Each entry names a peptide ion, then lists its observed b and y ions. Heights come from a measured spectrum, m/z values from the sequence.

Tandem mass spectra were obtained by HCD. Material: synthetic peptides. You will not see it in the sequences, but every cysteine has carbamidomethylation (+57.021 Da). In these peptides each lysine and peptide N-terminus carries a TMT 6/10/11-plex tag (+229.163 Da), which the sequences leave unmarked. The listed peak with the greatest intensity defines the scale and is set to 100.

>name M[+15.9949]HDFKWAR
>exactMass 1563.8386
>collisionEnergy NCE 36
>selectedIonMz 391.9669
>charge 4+
MZ,rel. int.,Ion
175.119,100,y1+
246.156,30,y2+
257.636,12,b2++
315.149,15,b3++
351.201,2,y6+++
377.206,16,b1+
378.544,2,b5+++
395.250,58,y4++
396.887,7,y7+++
432.235,54,y3+
468.784,91,y5++
514.265,5,b2+
526.298,70,y6++
567.312,3,b5++
594.827,5,y7++
629.291,2,b3+

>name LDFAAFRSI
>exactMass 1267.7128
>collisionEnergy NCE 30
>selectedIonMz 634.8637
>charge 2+
MZ,rel. int.,Ion
132.102,4,y1+
219.134,20,y2+
343.254,28,b1+
375.235,4,y3+
458.281,100,b2+
522.303,4,y4+
525.800,70,b7++
569.316,18,b8++
593.341,8,y5+
605.350,14,b3+
664.378,8,y6+
676.387,27,b4+
747.424,37,b5+
811.446,51,y7+
894.492,10,b6+
926.473,15,y8+

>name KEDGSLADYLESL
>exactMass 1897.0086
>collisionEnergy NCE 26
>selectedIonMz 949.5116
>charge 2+
MZ,rel. int.,Ion
132.102,1,y1+
219.134,3,y2+
348.177,2,y3+
461.261,1,y4+
544.821,3,b6++
580.340,6,b7++
587.428,1,b1+
624.324,2,y5+
637.853,55,b8++
716.471,1,b2+
719.385,40,b9++
775.927,56,b10++
831.498,14,b3+
840.448,100,b11++
883.964,41,b12++
975.551,1,b5+
1067.526,3,y10+
1088.635,2,b6+
1159.672,3,b7+
1274.699,4,b8+
1437.763,2,b9+
1550.847,2,b10+

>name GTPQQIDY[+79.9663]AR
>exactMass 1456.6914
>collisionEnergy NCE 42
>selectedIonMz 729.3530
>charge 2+
MZ,rel. int.,Ion
175.119,100,y1+
246.156,11,y2+
287.192,34,b1+
388.239,58,b2+
489.186,55,y3+
604.213,11,y4+
613.351,27,b4+
717.297,9,y5+
741.409,25,b5+
845.355,2,y6+
854.493,4,b6+
969.520,19,b7+
1070.467,18,y8+
1283.587,6,b9+

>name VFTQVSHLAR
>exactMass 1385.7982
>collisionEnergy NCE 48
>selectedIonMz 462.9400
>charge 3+
MZ,rel. int.,Ion
175.119,40,y1+
246.156,17,y2+
248.653,8,y4++
292.169,2,y5++
329.239,100,b1+
359.240,26,y3+
476.307,54,b2+
496.299,11,y4+
577.355,18,b3+
583.331,16,y5+
682.399,3,y6+
705.413,7,b4+

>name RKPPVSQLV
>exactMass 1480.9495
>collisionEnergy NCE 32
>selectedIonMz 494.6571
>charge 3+
MZ,rel. int.,Ion
118.086,12,y1+
193.639,1,b1++
231.170,15,y2+
372.268,10,b2++
518.855,11,b5++
562.371,19,b6++
626.401,100,b7++
682.943,21,b8++
739.435,4,y7+

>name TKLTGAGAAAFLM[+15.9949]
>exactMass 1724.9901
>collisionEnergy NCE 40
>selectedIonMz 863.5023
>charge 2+
MZ,rel. int.,Ion
166.053,37,y1+
279.137,22,y2+
331.218,2,b1+
426.206,1,y3+
515.837,15,b6++
544.347,55,b7++
579.866,97,b8++
615.385,100,b9++
650.903,35,b10++
688.476,10,b2+
724.437,2,b11++
801.560,6,b3+
902.608,4,b4+
959.629,5,b5+
1030.666,4,b6+
1087.688,7,b7+
1158.725,10,b8+
1229.762,9,b9+
1300.799,5,b10+